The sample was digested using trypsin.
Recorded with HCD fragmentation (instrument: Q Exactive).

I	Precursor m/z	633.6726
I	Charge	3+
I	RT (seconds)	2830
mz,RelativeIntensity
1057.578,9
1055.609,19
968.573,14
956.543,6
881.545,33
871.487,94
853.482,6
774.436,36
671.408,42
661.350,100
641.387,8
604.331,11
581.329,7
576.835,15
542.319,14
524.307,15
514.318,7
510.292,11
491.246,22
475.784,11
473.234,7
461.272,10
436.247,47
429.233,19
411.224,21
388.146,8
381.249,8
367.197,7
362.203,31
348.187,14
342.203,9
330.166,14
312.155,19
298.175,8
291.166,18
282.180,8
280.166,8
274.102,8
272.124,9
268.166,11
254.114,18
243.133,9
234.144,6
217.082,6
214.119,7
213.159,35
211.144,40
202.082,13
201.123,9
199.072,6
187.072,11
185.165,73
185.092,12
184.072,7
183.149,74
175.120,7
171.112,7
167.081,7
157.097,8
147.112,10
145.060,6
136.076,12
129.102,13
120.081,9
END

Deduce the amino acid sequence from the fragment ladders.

The precursor appears at m/z 633.6726 with charge 3+; its neutral mass is 1897.996 Da.

Starting from water plus a proton (19.018), the y series reads from the C-terminus:
y1 147.112: +128.094 = K
y2 234.144: +87.032 = S
y3 291.166: +57.022 = G
y4 362.203: +71.037 = A
y5 491.246: +129.043 = E
y6 604.331: +113.085 = L/I
y7 661.350: +57.019 = G
y8 774.436: +113.086 = L/I
y9 871.487: +97.051 = P
How far from the last y ion to MH+? 1027.52 = a stretch that the mass alone does not identify

Here is the b series, read from the N-terminus and starting from a proton (1.007):
b2 213.159: +212.152 = tentatively L/I + V, order unknown
b3 342.203: +129.044 = E
b4 429.233: +87.030 = S
b5 542.319: +113.086 = L/I
b6 641.387: +99.068 = V

Joining the ladders at b 641.387 and y 871.487: 387.14 = a stretch that the mass alone does not identify

Sequence with mass gaps: [212.152 Da]ESLV[387.14 Da]PLGLEAGSK. Each L may be isoleucine.

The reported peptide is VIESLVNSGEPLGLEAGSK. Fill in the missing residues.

212.152 = VI (calculated 212.152)
387.14 = NSGE (calculated 387.139)
Whole peptide: calculated 1898.000 Da, measured 1897.996.

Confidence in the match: 0.99
Fragment matches:
m/z 147.112: y1
m/z 234.144: y2
m/z 291.166: y3
m/z 362.203: y4
m/z 491.246: y5
m/z 604.331: y6
m/z 661.350: y7
m/z 774.436: y8
m/z 871.487: y9
m/z 436.247: y9++
m/z 213.159: b2
m/z 342.203: b3
m/z 429.233: b4
m/z 542.319: b5
m/z 641.387: b6
m/z 129.102: y1-H2O
m/z 473.234: y5-H2O
m/z 853.482: y9-H2O
m/z 411.224: b4-H2O
m/z 524.307: b5-H2O
m/z 185.165: a2
m/z 145.060: internal SG
m/z 171.112: internal LG
m/z 183.149: internal PL-CO
m/z 184.072: internal NS-H2O
m/z 187.072: internal GE
m/z 199.072: internal ES-H2O
m/z 201.123: internal SL
m/z 202.082: internal NS
m/z 211.144: internal PL
m/z 214.119: internal VN
m/z 217.082: internal ES
m/z 243.133: internal IE
m/z 268.166: internal PLG
m/z 274.102: internal SGE
m/z 312.155: internal IES-H2O
m/z 330.166: internal IES
m/z 381.249: internal PLGL
m/z 388.146: internal NSGE
m/z 510.292: internal PLGLE
m/z 581.329: internal PLGLEA